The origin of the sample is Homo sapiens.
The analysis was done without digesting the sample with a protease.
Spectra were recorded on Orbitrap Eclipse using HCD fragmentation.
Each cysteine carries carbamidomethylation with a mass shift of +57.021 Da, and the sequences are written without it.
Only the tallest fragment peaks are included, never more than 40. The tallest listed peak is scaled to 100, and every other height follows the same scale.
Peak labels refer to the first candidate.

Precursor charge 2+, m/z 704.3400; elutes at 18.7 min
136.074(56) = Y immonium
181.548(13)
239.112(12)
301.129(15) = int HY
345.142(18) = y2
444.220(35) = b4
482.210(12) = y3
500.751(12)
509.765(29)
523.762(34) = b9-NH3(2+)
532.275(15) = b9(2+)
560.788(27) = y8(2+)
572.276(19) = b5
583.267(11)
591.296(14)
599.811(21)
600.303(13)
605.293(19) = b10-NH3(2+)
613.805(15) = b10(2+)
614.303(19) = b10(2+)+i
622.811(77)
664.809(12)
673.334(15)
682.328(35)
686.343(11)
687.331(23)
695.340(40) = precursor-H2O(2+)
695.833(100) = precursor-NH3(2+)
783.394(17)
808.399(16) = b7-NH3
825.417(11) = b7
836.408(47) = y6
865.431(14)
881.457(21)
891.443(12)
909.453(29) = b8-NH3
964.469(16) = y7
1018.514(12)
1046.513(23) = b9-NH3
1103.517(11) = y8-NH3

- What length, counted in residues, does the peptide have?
  11 residues in total.

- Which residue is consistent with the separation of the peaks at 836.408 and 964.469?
  The gap is 128.061, which matches glutamine (Q), residue mass 128.059.

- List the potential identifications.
  GTERQPRTHYY (0.99)